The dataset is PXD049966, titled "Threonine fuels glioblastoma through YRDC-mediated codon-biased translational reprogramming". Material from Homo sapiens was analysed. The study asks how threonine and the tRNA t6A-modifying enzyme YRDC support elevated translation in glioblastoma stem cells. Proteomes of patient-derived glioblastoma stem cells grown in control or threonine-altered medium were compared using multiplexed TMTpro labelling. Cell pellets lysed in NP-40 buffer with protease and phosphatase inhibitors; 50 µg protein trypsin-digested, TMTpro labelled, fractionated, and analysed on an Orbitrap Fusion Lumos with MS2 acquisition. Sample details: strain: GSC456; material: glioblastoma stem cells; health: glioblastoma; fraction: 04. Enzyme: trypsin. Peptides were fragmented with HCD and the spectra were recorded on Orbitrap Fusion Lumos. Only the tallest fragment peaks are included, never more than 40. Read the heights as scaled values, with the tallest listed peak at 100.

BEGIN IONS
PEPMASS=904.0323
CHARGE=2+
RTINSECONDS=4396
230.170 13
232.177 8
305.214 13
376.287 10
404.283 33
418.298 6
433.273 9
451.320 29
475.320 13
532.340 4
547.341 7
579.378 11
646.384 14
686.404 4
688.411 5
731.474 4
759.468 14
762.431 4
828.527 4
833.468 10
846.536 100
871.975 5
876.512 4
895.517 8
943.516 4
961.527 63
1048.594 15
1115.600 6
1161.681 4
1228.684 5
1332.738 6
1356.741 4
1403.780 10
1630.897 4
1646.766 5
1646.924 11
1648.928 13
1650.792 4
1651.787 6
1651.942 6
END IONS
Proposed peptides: {"[TMTpro]-VAGNISDPGLQK[TMTpro]": "confident, 99%"}
Modified residues: a TMTpro tag on the N-terminus and a TMTpro tag on K12
Elemental formula: C67[13C]14H137N17[15N]4O24
Intensity explained: 74%
Backbone bonds with an ion: 9 of 11
Protein match: Vinculin (VCL, P18206)
Location: 804-815
Termini: one end was not made by the enzyme
Stretches of unproven order: S6-D7, P8-G9
Fragment assignments: intact tag at 305.214 | a1 at 376.287 | b1 at 404.283 | y1 at 451.320 | b2 at 475.320 | b3 at 532.340 | y2 at 579.378 | b4 at 646.384 | y4-H2O at 731.474 | b5 at 759.468 | y5 at 846.536 | precursor-NH3^2 at 895.517 | b7-H2O at 943.516 | b7 at 961.527 | y7 at 1048.594 | b9 at 1115.600 | y8 at 1161.681 | b10 at 1228.684 | y10 at 1332.738 | b11 at 1356.741 | y11 at 1403.780